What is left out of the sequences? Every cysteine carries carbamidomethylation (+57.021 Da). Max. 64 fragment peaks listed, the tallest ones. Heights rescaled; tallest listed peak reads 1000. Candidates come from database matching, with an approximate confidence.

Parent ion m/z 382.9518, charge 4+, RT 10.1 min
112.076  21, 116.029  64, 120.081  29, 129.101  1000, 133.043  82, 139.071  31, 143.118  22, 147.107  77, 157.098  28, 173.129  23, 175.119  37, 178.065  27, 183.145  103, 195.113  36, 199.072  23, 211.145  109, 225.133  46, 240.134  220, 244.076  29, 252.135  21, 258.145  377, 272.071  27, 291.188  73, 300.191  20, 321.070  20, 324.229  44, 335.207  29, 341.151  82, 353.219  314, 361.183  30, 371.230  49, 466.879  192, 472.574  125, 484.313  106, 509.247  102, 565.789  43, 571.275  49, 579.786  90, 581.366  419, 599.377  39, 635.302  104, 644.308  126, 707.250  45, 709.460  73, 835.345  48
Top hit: none found
Measured neutral mass: 1527.778 Da

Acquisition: The origin of the sample is Homo sapiens. The study tests whether human amniotic fluid glycoproteins bind the macrophage galactose-type C-type lectin (MGL, CLEC10A), a possible immunoregulatory route during pregnancy. Amniotic fluid proteins were isolated by MGL pull-down and by the GalNAc-binding lectins WFL and VVL, and identified by LC-MS/MS. MGL-isolated proteins were also separated by gel into fractions. Experimental condition: material: amniotic fluid. Digestion protease: trypsin. The mass spectrometer used for acquisition was Orbitrap Exploris 480.